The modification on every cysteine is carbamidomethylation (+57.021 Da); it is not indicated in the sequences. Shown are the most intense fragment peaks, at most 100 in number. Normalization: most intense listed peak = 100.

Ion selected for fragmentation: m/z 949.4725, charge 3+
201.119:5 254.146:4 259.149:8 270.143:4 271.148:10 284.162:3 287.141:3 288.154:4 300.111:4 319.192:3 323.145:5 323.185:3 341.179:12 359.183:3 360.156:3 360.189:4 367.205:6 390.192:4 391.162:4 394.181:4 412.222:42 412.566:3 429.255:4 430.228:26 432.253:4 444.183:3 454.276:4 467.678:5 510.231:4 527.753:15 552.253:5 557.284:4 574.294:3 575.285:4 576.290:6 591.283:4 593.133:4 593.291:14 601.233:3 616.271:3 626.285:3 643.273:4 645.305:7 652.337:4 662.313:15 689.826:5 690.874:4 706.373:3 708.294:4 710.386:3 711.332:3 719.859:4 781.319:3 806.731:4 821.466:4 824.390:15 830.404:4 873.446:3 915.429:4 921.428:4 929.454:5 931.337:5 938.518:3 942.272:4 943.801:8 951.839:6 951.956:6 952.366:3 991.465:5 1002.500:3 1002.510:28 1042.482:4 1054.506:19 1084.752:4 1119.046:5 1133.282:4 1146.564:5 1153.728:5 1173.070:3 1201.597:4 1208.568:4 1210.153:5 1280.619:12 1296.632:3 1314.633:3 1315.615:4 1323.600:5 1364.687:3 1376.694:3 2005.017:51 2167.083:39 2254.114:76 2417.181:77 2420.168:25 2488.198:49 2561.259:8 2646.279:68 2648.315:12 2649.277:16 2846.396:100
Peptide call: TVSAAYSYPFIAHAALEPQNCTAHVK - 0.90
Formula: C128H192N34O38S; Calculated mass: 2845.3857 Da; Precursor error: +3.5 ppm; Backbone bonds with an ion: 11 of 25; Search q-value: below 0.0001; Protein: Membrane-bound aldehyde dehydrogenase, large subunit (CCNA_02352, A0A0H3CA84); Measured neutral mass: 2845.396 Da; Order not shown by the fragments: T1-V2, P9-H13, L16-E17, P18-T22, A23-K26
Annotation: {"270.143": "b_3-H2O", "288.154": "b_3", "341.179": "b_4-H2O", "412.222": "b_5-H2O", "430.228": "b_5", "454.276": "y_4", "527.753": "y_9²⁺", "575.285": "b_6-H2O", "593.291": "b_6", "662.313": "b_7-H2O", "711.332": "y_13-NH3²⁺", "719.859": "y_13²⁺", "943.801": "prec-NH3³⁺", "1002.510": "y_18²⁺", "1054.506": "y_9", "1119.046": "y_20-NH3²⁺", "1296.632": "y_11", "1314.633": "y_24-H2O²⁺", "1364.687": "y_25-NH3²⁺", "2167.083": "y_19", "2254.114": "y_20", "2417.181": "y_21", "2488.198": "y_22", "2646.279": "y_24", "2846.396": "prec"}

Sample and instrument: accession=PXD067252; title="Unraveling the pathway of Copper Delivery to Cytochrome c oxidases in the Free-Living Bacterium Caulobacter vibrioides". The sample is from Caulobacter vibrioides NA1000. The sample: strain: NA1000; material: whole cells. The sample was digested using trypsin. Instrument of acquisition: timsTOF Pro.